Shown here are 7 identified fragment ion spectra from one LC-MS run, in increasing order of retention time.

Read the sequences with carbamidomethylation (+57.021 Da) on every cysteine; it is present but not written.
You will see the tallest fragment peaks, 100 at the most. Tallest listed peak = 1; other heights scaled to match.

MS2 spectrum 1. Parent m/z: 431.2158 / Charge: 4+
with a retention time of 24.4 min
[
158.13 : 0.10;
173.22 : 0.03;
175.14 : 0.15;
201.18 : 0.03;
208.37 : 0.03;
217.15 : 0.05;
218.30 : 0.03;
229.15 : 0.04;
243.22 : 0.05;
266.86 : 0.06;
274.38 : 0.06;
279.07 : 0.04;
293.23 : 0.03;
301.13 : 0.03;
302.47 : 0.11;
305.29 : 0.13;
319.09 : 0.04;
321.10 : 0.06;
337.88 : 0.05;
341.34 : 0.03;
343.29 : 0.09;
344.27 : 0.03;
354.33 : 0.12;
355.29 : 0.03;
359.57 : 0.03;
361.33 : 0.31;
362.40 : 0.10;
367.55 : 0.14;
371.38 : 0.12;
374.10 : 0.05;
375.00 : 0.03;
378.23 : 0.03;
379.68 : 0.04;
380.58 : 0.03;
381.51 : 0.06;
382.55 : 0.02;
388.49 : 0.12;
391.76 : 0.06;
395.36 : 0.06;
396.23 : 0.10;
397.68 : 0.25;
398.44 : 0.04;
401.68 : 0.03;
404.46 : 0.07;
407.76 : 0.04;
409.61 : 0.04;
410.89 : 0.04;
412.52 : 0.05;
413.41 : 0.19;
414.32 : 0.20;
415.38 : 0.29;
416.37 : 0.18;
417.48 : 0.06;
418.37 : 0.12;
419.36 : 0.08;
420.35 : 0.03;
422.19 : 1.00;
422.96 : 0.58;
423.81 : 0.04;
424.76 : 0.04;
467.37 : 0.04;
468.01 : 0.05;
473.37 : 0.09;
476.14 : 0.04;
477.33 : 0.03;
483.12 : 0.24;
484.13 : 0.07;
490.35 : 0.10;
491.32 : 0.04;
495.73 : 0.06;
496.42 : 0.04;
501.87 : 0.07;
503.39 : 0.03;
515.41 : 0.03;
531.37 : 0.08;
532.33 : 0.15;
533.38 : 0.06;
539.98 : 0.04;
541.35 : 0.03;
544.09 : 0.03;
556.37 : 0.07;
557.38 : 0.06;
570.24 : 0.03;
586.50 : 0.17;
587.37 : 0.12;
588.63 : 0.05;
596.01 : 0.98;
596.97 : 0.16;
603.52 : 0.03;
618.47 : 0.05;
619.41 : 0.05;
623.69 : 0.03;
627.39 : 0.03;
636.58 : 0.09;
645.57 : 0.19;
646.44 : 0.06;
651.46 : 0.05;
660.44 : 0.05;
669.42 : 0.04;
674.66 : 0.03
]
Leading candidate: EKEDLHPDPEVQSAK
Conf.: high
Modifications: none
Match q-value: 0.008
Neutral mass: 1720.834 Da
Marked peaks: 305.29 is y_3 | 532.33 is y_5 | 596.01 is b_10²⁺ | 397.68 is b_10³⁺ | 645.57 is b_11²⁺ | 483.12 is b_8²⁺ or y_13-H2O³⁺ | 533.38 is y_5 13C

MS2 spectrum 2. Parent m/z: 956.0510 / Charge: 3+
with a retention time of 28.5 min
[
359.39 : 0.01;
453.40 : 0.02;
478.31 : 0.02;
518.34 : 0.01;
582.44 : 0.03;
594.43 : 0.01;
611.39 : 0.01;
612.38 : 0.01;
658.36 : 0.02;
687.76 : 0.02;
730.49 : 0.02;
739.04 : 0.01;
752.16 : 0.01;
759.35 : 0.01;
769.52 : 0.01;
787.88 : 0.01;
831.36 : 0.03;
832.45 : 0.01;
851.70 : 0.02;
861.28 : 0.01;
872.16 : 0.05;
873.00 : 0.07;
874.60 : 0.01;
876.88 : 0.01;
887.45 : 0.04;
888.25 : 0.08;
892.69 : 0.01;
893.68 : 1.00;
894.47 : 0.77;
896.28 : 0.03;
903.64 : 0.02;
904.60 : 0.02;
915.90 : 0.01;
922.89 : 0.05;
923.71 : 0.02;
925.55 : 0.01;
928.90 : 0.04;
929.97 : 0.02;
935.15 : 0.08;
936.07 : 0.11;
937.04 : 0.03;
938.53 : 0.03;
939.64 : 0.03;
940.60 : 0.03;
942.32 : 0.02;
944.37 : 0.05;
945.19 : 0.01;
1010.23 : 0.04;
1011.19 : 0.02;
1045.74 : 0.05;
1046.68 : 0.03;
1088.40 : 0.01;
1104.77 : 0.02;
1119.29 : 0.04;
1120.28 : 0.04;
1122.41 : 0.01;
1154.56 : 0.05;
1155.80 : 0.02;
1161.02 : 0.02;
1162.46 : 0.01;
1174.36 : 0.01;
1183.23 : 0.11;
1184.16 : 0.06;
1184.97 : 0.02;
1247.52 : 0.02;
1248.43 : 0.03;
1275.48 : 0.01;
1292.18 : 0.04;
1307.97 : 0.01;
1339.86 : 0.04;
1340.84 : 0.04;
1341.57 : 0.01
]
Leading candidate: TSPSEGAM[Oxidation]ANDESAEVM[Oxidation]GDGESAHDSPR
Conf.: high
Modifications: oxidation on M8 and oxidation on M17
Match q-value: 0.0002
Neutral mass: 2865.131 Da
Marked peaks: 1010.23 is y_19²⁺ | 1045.74 is y_20²⁺ | 1154.56 is y_22²⁺ | 1183.23 is y_23²⁺ | 1247.52 is y_24²⁺ | 1339.86 is y_26²⁺ | 893.68 is y_26³⁺

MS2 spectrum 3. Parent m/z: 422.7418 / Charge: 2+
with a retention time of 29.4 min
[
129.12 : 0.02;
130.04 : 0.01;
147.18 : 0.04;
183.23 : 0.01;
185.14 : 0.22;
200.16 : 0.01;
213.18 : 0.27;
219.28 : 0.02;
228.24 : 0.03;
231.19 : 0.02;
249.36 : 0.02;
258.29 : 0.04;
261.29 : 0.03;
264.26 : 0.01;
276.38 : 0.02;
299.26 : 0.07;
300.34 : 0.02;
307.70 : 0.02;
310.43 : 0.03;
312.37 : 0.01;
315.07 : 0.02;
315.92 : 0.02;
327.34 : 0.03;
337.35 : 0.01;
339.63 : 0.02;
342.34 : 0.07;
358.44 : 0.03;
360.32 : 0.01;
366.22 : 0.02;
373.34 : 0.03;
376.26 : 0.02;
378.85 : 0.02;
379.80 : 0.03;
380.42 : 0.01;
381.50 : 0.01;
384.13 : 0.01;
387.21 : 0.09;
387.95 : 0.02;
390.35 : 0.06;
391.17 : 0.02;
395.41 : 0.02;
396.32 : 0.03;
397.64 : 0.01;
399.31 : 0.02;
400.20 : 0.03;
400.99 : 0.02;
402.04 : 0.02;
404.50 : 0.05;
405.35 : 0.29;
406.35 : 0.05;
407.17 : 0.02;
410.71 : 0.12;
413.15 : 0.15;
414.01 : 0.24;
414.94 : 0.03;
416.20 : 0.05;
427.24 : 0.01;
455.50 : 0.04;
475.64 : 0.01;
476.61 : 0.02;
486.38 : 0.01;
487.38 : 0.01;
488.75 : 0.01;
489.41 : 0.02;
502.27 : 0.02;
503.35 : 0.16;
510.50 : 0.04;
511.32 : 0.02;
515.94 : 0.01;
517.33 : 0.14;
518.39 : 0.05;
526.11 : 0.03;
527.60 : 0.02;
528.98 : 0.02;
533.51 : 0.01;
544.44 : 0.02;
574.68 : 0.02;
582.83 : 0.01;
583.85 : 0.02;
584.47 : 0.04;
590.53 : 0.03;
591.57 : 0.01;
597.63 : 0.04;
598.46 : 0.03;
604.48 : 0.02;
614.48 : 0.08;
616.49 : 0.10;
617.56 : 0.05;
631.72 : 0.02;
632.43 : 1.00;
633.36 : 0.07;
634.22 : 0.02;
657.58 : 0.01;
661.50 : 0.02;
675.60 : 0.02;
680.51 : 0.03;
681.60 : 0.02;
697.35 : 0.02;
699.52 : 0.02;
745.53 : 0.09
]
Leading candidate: VLELENK
Conf.: very high
Modifications: none
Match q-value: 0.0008
Neutral mass: 843.469 Da
Marked peaks: 147.18 is y_1 | 261.29 is y_2 | 390.35 is y_3 | 503.35 is y_4 | 632.43 is y_5 | 745.53 is y_6 | 213.18 is b_2 | 342.34 is b_3 | 455.50 is b_4 | 584.47 is b_5 | 614.48 is y_5-H2O | 680.51 is b_6-H2O | 185.14 is a_2 | 414.01 is p-H2O²⁺ | 391.17 is y_3 13C | 633.36 is y_5 13C

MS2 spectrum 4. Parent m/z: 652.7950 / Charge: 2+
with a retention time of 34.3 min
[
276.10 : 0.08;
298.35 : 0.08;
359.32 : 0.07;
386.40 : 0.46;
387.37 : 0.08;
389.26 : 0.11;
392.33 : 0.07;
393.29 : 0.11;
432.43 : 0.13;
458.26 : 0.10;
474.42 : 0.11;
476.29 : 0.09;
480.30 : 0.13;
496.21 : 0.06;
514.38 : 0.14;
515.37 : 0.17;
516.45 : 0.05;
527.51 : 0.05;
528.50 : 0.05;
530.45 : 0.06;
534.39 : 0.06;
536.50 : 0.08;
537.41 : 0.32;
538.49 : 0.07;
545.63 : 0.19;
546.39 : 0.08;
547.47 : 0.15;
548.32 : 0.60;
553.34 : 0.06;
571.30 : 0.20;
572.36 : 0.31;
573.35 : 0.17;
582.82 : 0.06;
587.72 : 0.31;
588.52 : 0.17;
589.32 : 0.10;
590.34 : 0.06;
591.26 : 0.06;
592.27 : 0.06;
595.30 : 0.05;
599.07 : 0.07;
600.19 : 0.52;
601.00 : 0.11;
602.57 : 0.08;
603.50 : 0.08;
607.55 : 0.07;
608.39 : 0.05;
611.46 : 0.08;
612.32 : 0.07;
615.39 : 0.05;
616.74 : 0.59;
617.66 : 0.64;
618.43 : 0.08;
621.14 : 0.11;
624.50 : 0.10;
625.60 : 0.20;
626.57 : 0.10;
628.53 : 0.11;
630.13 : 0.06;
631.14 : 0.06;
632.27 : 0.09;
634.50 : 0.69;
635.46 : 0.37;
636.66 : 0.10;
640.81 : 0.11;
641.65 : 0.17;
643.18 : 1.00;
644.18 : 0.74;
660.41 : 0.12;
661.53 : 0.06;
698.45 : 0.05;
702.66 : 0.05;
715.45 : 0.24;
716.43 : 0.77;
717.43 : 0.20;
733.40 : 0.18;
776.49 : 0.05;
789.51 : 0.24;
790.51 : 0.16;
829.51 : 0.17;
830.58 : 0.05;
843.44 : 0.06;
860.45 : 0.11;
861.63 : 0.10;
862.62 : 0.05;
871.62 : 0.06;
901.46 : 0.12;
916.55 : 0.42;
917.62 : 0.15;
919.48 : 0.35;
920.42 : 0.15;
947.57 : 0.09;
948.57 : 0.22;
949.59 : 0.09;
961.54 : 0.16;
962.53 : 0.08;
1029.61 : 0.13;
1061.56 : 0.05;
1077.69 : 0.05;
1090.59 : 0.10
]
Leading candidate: DCISLGSGEPNR
Conf.: high
Modifications: only the fixed ones
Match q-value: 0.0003
Neutral mass: 1303.575 Da
Marked peaks: 386.40 is y_3 | 515.37 is y_4 | 572.36 is y_5 | 716.43 is y_7 | 829.51 is y_8 | 916.55 is y_9 | 1029.61 is y_10 | 276.10 is b_2 | 389.26 is b_3 | 476.29 is b_4 | 589.32 is b_5 | 733.40 is b_7 | 919.48 is b_9 | 698.45 is y_7-H2O | 458.26 is b_4-H2O | 571.30 is b_5-H2O | 715.45 is b_7-H2O | 901.46 is b_9-H2O | 387.37 is y_3 13C | 516.45 is y_4 13C | 717.43 is y_7 13C | 830.58 is y_8 13C | 917.62 is y_9 13C | 920.42 is b_9 13C

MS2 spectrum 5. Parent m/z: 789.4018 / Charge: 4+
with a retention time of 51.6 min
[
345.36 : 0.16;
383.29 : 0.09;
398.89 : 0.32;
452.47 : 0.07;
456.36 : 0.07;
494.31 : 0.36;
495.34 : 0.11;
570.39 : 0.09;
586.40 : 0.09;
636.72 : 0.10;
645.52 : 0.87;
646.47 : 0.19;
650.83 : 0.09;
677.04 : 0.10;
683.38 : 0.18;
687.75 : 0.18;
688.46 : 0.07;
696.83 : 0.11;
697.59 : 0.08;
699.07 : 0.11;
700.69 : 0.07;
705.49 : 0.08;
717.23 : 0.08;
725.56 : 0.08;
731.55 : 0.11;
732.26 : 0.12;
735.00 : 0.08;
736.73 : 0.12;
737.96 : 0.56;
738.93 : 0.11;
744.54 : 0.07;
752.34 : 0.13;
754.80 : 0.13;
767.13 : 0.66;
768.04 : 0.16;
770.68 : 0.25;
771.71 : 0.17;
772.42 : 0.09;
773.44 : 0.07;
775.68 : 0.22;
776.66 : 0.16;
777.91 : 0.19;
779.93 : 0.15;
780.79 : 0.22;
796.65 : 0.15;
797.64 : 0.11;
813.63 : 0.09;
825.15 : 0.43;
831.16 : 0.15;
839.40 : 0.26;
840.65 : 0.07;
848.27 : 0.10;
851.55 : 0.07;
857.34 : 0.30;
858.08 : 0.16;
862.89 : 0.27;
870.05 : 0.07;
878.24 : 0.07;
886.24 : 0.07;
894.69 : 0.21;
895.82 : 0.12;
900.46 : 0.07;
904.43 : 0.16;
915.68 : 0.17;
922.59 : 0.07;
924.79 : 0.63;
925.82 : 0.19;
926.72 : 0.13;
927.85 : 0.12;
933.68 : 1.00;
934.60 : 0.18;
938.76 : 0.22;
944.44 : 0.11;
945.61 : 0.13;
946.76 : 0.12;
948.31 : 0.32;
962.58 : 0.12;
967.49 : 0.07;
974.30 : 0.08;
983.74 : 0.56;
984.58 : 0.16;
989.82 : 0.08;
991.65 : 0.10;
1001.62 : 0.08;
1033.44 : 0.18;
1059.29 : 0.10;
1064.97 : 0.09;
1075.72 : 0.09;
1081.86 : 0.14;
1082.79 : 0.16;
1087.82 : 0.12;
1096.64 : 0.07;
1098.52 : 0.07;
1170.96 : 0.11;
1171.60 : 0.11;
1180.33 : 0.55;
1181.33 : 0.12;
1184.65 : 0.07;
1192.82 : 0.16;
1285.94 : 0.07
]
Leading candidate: GAAAADLLSSSPESQHGGTQPPGGGQPLLQPTK
Conf.: very high
Modifications: none
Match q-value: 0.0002
Neutral mass: 3153.578 Da
Marked peaks: 345.36 is y_3 | 586.40 is y_5 | 796.65 is y_7 | 398.89 is y_7²⁺ | 924.79 is y_8 | 1192.82 is y_12 | 645.52 is y_13²⁺ | 737.96 is y_22³⁺ | 767.13 is y_23³⁺ | 825.15 is y_25³⁺ | 900.46 is y_27³⁺ | 570.39 is b_7 | 683.38 is b_8 | 770.68 is b_9 | 944.44 is b_11 | 933.68 is b_20²⁺ | 1059.29 is b_23²⁺ | 1087.82 is b_24²⁺ | 1180.33 is b_26²⁺ | 456.36 is y_4-NH3 | 925.82 is y_8 13C

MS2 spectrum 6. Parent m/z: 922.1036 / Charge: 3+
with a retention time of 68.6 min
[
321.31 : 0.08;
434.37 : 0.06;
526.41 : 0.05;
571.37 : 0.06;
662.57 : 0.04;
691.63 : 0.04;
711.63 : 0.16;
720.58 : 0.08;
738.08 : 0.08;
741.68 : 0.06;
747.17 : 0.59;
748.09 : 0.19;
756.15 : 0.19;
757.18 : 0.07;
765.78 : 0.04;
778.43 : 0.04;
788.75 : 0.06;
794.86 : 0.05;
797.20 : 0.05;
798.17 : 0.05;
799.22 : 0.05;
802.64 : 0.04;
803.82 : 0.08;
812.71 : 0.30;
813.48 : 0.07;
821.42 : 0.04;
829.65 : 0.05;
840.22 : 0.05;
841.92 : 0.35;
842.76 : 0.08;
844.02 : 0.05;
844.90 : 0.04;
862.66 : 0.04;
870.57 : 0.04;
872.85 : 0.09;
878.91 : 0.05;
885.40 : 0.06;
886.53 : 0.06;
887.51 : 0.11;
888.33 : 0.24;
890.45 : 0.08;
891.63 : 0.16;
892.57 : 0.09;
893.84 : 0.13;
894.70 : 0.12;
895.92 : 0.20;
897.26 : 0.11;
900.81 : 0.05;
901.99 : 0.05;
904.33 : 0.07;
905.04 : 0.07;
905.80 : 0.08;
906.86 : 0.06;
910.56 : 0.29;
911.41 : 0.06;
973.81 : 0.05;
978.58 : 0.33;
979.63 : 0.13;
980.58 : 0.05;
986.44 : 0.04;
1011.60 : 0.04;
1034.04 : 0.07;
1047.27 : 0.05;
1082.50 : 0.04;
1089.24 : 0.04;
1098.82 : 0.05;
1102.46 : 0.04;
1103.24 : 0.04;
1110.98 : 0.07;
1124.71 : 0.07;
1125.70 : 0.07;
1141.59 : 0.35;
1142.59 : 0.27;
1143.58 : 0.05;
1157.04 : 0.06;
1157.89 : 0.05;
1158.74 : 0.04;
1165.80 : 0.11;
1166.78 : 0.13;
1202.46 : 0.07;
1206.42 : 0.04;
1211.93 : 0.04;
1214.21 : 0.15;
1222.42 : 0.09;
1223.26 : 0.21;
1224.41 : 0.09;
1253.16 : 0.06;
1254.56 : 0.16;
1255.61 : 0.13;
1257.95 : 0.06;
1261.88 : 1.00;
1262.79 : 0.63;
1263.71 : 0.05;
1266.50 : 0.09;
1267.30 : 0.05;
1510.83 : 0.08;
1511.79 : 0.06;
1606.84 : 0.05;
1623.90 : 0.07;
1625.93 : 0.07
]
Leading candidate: ETISLQM[Oxidation]EEFNTAIYSNDDLLSSK
Conf.: high
Modifications: oxidation on M7
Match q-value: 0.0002
Neutral mass: 2763.289 Da
Marked peaks: 321.31 is y_3 | 434.37 is y_4 | 662.57 is y_6 | 891.63 is y_8 | 978.58 is y_9 | 1141.59 is y_10 | 1254.56 is y_11 | 973.81 is y_17²⁺ | 1047.27 is y_18²⁺ | 1110.98 is y_19²⁺ | 720.58 is b_12²⁺ | 1510.83 is b_13 | 756.15 is b_13²⁺ | 1623.90 is b_14 | 812.71 is b_14²⁺ | 893.84 is b_15²⁺ | 1266.50 is b_22²⁺ | 526.41 is b_5-H2O | 711.63 is b_12-H2O²⁺ | 747.17 is b_13-H2O²⁺ | 892.57 is y_8 13C | 979.63 is y_9 13C | 1142.59 is y_10 13C | 1255.61 is y_11 13C | 1511.79 is b_13 13C

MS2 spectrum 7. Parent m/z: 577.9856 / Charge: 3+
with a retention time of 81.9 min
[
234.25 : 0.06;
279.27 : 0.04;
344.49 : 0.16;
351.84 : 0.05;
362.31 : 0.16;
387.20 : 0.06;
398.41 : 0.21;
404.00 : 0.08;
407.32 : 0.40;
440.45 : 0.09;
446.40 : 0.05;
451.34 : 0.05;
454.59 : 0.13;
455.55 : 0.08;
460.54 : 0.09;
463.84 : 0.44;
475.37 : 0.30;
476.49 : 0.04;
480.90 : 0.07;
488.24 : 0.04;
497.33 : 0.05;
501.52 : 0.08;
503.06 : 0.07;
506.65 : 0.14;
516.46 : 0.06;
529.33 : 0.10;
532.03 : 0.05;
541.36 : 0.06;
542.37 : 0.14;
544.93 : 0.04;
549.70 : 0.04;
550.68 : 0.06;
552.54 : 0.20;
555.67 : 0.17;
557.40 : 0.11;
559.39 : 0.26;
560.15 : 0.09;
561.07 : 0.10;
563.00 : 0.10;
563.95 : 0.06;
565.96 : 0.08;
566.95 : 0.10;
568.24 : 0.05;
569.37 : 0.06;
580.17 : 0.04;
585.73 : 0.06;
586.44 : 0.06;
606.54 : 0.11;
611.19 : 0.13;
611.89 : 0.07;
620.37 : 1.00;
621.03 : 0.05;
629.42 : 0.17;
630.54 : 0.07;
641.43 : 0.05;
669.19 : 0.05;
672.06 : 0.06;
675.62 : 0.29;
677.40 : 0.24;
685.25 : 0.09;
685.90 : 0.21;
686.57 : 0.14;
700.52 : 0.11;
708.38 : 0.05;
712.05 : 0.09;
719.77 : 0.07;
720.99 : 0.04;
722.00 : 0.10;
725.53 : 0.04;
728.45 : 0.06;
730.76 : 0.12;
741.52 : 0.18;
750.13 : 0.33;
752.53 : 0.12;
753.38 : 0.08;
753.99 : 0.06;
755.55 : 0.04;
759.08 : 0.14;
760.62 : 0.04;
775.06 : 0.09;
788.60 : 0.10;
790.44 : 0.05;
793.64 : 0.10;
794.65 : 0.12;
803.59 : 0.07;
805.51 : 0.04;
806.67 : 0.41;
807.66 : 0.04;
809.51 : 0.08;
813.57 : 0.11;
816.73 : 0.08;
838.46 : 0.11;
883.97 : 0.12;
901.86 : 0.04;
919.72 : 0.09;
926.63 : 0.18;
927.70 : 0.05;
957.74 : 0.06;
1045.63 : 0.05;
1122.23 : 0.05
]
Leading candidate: DRGNVASLIMTVLQSK
Conf.: very high
Modifications: none
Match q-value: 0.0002
Neutral mass: 1730.935 Da
Marked peaks: 234.25 is y_2 | 362.31 is y_3 | 475.37 is y_4 | 675.62 is y_6 | 806.67 is y_7 | 404.00 is y_7²⁺ | 919.72 is y_8 | 460.54 is y_8²⁺ | 542.37 is b_5 | 700.52 is b_7 | 813.57 is b_8 | 407.32 is b_8²⁺ | 926.63 is b_9 | 463.84 is b_9²⁺ | 529.33 is b_10²⁺ | 629.42 is b_12²⁺ | 685.90 is b_13²⁺ | 750.13 is b_14²⁺ | 793.64 is b_15²⁺ | 557.40 is y_5-NH3 | 398.41 is b_8-H2O²⁺ | 620.37 is b_12-H2O²⁺ | 476.49 is y_4 13C | 807.66 is y_7 13C | 927.70 is b_9 13C

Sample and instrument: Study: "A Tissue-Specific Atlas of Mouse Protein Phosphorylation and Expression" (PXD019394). The biological source of the sample is Mus musculus. Conditions of this sample: run type: fraction series; material: brain; extract: whole proteome, in-gel tryptic digest; fraction: 3. The sample was digested using trypsin. Acquired on LTQ Orbitrap with CID. Fragments were measured at unit resolution, so match them within 0.5 m/z.